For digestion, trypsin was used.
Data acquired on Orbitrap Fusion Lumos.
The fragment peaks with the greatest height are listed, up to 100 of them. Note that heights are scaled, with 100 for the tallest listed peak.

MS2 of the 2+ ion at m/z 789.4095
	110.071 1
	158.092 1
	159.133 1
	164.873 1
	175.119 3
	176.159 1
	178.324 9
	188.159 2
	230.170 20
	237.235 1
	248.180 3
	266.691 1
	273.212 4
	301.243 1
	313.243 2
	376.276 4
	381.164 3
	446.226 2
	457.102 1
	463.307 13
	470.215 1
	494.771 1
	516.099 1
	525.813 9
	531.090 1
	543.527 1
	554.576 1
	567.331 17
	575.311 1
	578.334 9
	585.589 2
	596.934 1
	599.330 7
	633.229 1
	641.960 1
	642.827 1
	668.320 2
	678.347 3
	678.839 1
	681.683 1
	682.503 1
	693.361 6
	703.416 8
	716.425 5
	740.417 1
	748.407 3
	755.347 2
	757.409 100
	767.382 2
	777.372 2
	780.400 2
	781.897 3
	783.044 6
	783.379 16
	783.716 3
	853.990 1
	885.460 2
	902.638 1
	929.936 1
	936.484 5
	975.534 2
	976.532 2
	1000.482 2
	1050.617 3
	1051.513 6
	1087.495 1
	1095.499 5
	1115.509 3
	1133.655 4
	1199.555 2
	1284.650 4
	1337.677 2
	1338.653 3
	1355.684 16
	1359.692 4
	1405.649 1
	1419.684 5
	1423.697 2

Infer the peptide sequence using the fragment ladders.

Precursor m/z 789.4095 at 2+ works out to 1576.804 Da neutral mass.

The y-ion series, read from the C-terminus, with a start of 19.018 (water plus a proton):
y1 376.276: +357.258 = K(+229.16)
y2 463.307: +87.031 = S
y3 578.334: +115.027 = D
y4 693.361: +115.027 = D
y5 1050.617: +357.256 = K(+229.16)
Last y ion to whole peptide (MH+): 527.19 = an unresolved gap

b ladder (N-terminus first), start = proton (1.007):
b1 381.164: +380.157 = C(+47.98) with the terminal +229.16
b3 885.460: +504.296 = a gap that could be K(+229.16) + M(+15.99)
b4 1000.482: +115.022 = D
b5 1115.509: +115.027 = D
Delta (MH+ - H2O - last b): 444.29 = a gap that could be K(+229.16) + S

Joining the ladders at b 381.164 and y 1050.617: 147.04 = M(+15.99)

It matches [TMT6plex]-C[Trioxidation]M[Oxidation]K[TMT6plex]DDSK[TMT6plex], which is 1576.805 Da by calculation.

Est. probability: 90%
Peak annotations:
757.409 precursor-CH4SO++
230.170 tag ion
567.331 y6-CH4SO++
463.307 y2+
525.813 y5++
578.334 y3+
599.330 y6++
1051.513 b5-CH4SO+
693.361 y4+
936.484 b4-CH4SO+
1133.655 y6-CH4SO+
376.276 y1+
1115.509 b5+
1050.617 y5+
381.164 b1+
1000.482 b4+
780.400 precursor-H2O++
885.460 b3+